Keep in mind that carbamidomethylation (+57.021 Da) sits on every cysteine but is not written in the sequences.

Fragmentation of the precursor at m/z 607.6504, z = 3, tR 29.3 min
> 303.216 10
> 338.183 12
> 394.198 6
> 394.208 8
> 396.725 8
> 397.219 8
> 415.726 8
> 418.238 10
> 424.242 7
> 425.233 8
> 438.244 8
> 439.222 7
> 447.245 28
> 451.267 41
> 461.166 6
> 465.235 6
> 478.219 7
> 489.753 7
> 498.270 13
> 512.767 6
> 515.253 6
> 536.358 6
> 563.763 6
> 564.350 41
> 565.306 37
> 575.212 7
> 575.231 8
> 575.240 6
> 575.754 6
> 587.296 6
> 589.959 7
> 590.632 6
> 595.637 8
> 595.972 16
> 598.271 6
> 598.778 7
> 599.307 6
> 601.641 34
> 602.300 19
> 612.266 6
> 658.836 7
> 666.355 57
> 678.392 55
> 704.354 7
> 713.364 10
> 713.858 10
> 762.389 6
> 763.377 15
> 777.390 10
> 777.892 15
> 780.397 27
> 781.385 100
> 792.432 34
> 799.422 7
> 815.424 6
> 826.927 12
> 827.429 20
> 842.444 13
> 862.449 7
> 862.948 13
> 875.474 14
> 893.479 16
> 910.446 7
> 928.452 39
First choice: unassigned
Measured neutral mass: 1819.929 Da
Several fragments fit a peptide of similar m/z: HSLLLNNTFNTFDRK (3+), giving y(2) = 303.216, b(3) = 338.183, y(3) = 418.238, b(4) = 451.267, b(5) = 564.350, y(4) = 565.306, y(5) = 666.355, b(6) = 678.392, y(6) = 780.397, b(7) = 792.432, b(8) = 893.479

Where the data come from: Taxon: Flavobacterium sp. F52. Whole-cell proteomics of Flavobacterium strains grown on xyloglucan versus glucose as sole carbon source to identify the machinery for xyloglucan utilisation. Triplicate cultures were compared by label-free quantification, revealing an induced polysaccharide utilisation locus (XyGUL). The sample: strain: DSM2064 (UW101); material: whole cells; medium: minimal A medium with xyloglucan. Enzyme used for proteolysis: trypsin. Instrument of acquisition: Orbitrap Fusion.